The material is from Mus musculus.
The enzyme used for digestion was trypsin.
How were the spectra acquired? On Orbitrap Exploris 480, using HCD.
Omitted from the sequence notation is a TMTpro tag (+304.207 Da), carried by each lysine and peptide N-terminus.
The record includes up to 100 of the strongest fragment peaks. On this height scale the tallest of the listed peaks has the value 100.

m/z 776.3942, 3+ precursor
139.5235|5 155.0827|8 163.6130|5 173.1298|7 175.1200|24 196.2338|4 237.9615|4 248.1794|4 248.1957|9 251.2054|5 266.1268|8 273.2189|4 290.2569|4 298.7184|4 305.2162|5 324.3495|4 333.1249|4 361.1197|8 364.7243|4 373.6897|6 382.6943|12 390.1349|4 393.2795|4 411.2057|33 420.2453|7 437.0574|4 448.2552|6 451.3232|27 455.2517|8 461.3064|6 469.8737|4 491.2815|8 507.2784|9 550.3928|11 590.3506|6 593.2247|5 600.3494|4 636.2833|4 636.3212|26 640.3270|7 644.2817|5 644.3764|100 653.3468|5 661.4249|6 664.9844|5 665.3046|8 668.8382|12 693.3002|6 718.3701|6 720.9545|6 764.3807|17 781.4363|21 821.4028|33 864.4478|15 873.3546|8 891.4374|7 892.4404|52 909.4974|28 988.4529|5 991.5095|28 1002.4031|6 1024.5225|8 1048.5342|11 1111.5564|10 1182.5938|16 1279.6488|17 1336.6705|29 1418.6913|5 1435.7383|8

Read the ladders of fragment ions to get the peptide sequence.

The precursor at m/z 776.3942 with charge 3+ has a neutral mass of 2326.161 Da.

We read the y series from the C-terminus, starting from water plus a proton (19.018):
y1 175.1200: +156.1022 = R
y(n) 448.2552: +273.1352 = a stretch of undetermined residues
y(n) 644.3764: +196.1212 = perhaps P + V (order unknown)
y(n) 781.4363: +137.0599 = H
y(n) 909.4974: +128.0611 = perhaps Q, or A + G (order unknown)
y(n) 1024.5225: +115.0251 = D
y(n) 1111.5564: +87.0339 = S
y(n) 1182.5938: +71.0374 = A
y(n) 1279.6488: +97.0550 = P
y(n) 1336.6705: +57.0217 = G
y(n) 1435.7383: +99.0678 = V
Step from the last y ion to MH+: 891.43 = a stretch of undetermined residues

The b series goes from the N-terminus, and its starting value is a proton (1.007):
b1 420.2453: +419.2380 = D with the terminal +304.21
b2 507.2784: +87.0331 = S
b3 636.3212: +129.0428 = E
b4 764.3807: +128.0595 = Q
b5 821.4028: +57.0221 = G
b6 892.4404: +71.0376 = A
b7 991.5095: +99.0691 = V
b8 1048.5342: +57.0247 = G
b(n) 1418.6913: +370.1571 = a stretch of undetermined residues

These singly charged ions give only part of the sequence: DSEQGAVGPASD{128.0611}H{196.1212}{273.1352}R.

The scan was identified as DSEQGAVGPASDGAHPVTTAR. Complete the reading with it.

128.0611: GA, 128.059 by calculation
196.1212: PV, 196.121 by calculation
273.1352: TTA, 273.132 by calculation
Total: 2326.147 Da calculated, 2326.161 Da from the precursor.

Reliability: 99%
Assigned peaks: internal GP = 155.0827 | y1 = 175.1200 | internal GAH = 266.1268 | intact tag = 305.2162 | b1 = 420.2453 | y4 = 448.2552 | y9++ = 455.2517 | b2 = 507.2784 | b3 = 636.3212 | y13++ = 640.3270 | y6 = 644.3764 | y14++ = 668.8382 | y15++ = 718.3701 | b4 = 764.3807 | y7 = 781.4363 | b5 = 821.4028 | a6 = 864.4478 | b6 = 892.4404 | y9 = 909.4974 | b7 = 991.5095 | y10 = 1024.5225 | b8 = 1048.5342 | y11 = 1111.5564 | y12 = 1182.5938 | y13 = 1279.6488 | y14 = 1336.6705 | b12 = 1418.6913 | y15 = 1435.7383